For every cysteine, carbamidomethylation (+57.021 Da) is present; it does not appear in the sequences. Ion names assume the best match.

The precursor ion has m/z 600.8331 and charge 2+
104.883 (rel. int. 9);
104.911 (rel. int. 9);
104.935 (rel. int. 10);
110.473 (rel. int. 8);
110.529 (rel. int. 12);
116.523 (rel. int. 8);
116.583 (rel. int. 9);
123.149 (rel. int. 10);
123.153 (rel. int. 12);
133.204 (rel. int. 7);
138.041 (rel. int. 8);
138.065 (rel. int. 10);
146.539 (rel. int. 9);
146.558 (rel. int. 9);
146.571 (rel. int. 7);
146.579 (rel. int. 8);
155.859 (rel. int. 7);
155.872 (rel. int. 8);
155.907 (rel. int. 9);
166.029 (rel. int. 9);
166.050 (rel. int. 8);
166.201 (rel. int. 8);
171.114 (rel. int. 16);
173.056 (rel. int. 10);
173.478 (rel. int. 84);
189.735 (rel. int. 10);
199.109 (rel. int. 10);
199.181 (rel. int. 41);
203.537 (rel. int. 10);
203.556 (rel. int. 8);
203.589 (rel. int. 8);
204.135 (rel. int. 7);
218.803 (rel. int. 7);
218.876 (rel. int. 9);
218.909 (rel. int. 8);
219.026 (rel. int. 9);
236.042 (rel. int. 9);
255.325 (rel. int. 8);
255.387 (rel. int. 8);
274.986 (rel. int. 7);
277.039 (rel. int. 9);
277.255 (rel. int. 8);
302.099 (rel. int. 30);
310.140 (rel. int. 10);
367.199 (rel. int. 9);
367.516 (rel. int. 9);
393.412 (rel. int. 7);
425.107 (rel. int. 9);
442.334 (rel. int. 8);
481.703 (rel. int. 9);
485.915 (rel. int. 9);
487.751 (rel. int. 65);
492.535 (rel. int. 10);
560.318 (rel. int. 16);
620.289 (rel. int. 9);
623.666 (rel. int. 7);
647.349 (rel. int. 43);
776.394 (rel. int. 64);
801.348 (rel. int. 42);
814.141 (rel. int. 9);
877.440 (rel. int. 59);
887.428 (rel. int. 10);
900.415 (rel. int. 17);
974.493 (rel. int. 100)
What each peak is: 199.181 -> a2 | 487.751 -> y10(2+) | 560.318 -> y6 | 647.349 -> y7 | 776.394 -> y8 | 877.440 -> y9 | 974.493 -> y10
Proposed sequence: IIPTESTAAAAR - probable, 90%
Elemental formula: C51H89N15O18
Calculated monoisotopic mass: 1199.6510 Da
Error: +0.5 ppm
Share of listed intensity explained: 38%
Bonds covered: 5 of 11
Neutral mass: 1199.652 Da
Order not shown by the fragments: T7-R12
Probably co-isolated: DGEVSDTMYGK (2+), giving 173.056 -> b2 | 204.135 -> y2 | 302.099 -> b3 | 367.199 -> y3 | 801.348 -> y7 | 900.415 -> y8

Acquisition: Organism of origin: Nitratidesulfovibrio vulgaris str. Hildenborough. Sample conditions: strain: Hildenborough DSM 644; material: whole cell pellet; treatment: no sulfamethoxazole; dose: 0 µM; medium: hydrogen, acetate, sulfate; time: day 31, late stationary phase; extract: tryptic digest of crude extract. Enzymatic digestion was performed using trypsin. Fragment spectra were generated by HCD and measured on Orbitrap Fusion.